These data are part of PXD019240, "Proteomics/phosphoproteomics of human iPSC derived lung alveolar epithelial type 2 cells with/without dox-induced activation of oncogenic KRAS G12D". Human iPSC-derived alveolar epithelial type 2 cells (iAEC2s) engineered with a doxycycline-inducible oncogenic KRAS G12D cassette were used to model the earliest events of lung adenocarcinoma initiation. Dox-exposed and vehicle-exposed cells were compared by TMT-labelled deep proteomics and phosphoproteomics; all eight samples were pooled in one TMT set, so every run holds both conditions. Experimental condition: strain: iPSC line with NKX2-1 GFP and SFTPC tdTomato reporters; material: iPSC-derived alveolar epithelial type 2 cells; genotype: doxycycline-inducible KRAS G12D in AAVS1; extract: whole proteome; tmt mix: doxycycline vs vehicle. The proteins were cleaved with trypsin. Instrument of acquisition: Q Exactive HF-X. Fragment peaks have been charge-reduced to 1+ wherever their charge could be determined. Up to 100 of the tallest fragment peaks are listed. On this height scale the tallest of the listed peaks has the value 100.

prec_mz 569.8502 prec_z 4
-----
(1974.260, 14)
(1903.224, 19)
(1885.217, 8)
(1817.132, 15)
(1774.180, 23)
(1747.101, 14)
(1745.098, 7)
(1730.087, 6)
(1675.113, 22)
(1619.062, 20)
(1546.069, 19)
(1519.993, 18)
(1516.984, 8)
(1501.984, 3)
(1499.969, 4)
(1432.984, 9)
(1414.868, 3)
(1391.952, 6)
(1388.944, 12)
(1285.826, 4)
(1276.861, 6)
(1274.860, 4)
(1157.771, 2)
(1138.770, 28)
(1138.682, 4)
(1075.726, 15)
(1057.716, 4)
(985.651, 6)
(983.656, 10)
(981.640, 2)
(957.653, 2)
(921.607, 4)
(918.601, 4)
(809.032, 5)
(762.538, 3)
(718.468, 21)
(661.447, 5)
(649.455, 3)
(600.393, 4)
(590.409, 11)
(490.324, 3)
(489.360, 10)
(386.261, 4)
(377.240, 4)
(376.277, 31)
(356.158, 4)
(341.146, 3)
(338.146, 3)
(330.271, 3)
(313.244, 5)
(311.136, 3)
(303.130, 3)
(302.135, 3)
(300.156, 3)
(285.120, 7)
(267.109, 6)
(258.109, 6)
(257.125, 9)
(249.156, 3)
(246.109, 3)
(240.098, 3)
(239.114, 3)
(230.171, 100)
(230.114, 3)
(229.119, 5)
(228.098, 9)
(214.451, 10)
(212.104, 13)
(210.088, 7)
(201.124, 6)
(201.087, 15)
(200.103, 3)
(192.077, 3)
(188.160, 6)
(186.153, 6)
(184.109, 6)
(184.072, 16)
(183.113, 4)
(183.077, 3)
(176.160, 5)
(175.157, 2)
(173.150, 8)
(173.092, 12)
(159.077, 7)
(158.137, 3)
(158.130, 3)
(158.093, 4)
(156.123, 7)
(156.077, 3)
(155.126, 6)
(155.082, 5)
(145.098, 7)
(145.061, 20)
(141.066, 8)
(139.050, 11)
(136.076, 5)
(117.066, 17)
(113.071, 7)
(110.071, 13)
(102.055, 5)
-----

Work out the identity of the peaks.
376.277 is y1 | 489.360 is y2 | 590.409 is y3 | 661.447 is y4 | 718.468 is y5 | 1075.726 is y6 | 1432.984 is y7 | 1546.069 is y8 | 1675.113 is y9 | 1774.180 is y10 | 1903.224 is y11 | 1974.260 is y12 | 145.061 is b2 | 303.130 is b4 | 1057.716 is y6-H2O | 1885.217 is y11-H2O | 184.072 is b3-H2O | 285.120 is b4-H2O | 356.158 is b5-H2O | 117.066 is a2 | 212.104 is internal-GTA-H2O | 228.098 is internal-SGT-H2O | 230.114 is internal-GTA | 246.109 is internal-SGT | 300.156 is internal-AEV | 302.135 is internal-TAE | 600.393 is internal-ELK[TMT6plex] | 957.653 is internal-ELK[TMT6plex]K[TMT6plex] | 102.055 is Imm-E | 230.171 is whole tag

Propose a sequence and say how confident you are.
GSGTAEVELK[TMT6plex]K[TMT6plex]GATLK[TMT6plex] (99%)

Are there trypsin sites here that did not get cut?
missed=2; after K10 and K11.

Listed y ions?
y1, y2, y3, y4, y5, y6, y7, y8, y9, y10, y11 and y12.

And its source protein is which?
Pyruvate kinase PKM (PKM, P14618), residues 126 to 141.

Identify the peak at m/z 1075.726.
The peak at m/z 1075.726 comes from y6, that is, the last 6 residues (KGATLK), charge 1+.